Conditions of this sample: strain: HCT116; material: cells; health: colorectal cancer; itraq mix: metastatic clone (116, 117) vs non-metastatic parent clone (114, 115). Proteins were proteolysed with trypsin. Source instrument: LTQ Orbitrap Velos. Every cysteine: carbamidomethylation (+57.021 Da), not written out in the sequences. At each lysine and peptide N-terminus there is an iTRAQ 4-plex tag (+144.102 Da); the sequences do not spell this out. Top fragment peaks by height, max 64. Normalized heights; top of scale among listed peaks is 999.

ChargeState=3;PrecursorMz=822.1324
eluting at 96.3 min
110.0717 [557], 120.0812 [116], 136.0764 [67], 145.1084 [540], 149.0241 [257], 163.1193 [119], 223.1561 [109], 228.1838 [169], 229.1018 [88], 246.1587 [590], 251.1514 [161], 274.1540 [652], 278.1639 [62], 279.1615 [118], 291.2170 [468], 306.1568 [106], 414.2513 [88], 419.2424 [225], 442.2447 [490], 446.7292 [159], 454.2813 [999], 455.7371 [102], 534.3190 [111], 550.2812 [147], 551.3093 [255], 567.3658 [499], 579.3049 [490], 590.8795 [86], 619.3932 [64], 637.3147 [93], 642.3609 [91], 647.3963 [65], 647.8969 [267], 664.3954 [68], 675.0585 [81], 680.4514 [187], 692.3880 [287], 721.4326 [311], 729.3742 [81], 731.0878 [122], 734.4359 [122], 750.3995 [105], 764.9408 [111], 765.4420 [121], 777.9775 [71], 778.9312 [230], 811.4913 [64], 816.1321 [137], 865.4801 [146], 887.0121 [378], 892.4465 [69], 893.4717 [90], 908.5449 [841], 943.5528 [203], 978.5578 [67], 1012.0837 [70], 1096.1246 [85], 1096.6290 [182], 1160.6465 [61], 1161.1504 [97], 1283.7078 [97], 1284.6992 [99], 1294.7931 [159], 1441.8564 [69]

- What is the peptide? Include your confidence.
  {"EPAHLMSLFGGKPMIIYK": "99%"}

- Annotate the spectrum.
  110.0717  immonium H
120.0812  immonium F
136.0764  immonium Y
145.1084  cleaved tag
223.1561  internal HL-CO
229.1018  internal PM
246.1587  a(1)
251.1514  internal HL
274.1540  b(1)
291.2170  y(1)
306.1568  internal PAH
414.2513  a(3)
419.2424  internal PAHL
442.2447  b(3)
446.7292  b(7)-H2O++
454.2813  y(2)
455.7371  b(7)++
534.3190  internal FGGK
550.2812  internal PAHLM
551.3093  a(4)
567.3658  y(3)
579.3049  b(4)
590.8795  y(7)++
619.3932  y(8)++
637.3147  internal PAHLMS
647.8969  y(9)++
664.3954  a(5)
675.0585  y(15)+++
680.4514  y(4)
692.3880  b(5)
721.4326  y(10)++
731.0878  y(17)+++
777.9775  y(11)++
778.9312  b(12)++
811.4913  y(5)
816.1321  precursor-H2O+++
887.0121  y(13)++
892.4465  b(7)-H2O
908.5449  y(6)
943.5528  y(14)++
1012.0837  y(15)++
1096.1246  y(17)++
1096.6290  y(17)++ isotope
1294.7931  y(9)
1441.8564  y(10)